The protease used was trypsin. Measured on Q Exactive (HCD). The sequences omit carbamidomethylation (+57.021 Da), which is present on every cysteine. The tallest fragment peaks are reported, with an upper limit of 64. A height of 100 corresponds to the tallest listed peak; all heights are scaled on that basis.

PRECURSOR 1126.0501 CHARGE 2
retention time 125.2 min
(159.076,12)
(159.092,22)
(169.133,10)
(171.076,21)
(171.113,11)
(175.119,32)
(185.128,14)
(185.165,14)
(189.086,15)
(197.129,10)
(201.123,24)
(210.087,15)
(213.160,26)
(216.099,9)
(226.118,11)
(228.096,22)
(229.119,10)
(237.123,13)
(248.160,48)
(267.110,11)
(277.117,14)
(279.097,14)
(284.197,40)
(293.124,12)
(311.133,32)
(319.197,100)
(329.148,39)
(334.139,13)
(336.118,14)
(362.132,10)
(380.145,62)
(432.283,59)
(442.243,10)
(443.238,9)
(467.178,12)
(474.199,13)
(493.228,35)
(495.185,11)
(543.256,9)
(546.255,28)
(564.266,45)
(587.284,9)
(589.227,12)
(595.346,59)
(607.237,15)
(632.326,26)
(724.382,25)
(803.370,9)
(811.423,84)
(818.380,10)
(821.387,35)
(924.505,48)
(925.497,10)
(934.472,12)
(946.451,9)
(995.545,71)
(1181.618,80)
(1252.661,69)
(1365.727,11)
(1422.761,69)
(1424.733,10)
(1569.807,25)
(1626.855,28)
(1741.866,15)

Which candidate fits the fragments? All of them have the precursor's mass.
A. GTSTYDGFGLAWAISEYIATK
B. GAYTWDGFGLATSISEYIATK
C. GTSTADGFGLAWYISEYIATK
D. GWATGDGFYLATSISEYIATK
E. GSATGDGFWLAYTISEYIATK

Final answer: A, GTSTYDGFGLAWAISEYIATK. b and y ions with a match: 16 for A, 7 for B, 8 for C, 7 for D and 8 for E.

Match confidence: 99%
Fragment assignments: 159.076 = b2, 159.092 = imm. W, 171.076 = int. TS-H2O, 171.113 = int. GL, 185.128 = int. LA, 189.086 = int. TS, 201.123 = int. IS, 228.096 = b3-H2O, 248.160 = y2, 279.097 = int. YD, 319.197 = y3, 329.148 = b4-H2O, 336.118 = int. YDG, 362.132 = int. TYD-H2O, 380.145 = int. TYD, 432.283 = y4, 442.243 = int. LAWA, 467.178 = int. STYD, 493.228 = int. ISEY, 595.346 = y5, 607.237 = b6-H2O, 724.382 = y6, 811.423 = y7, 924.505 = y8, 995.545 = y9, 1181.618 = y10, 1252.661 = y11, 1365.727 = y12, 1422.761 = y13, 1569.807 = y14, 1626.855 = y15, 1741.866 = y16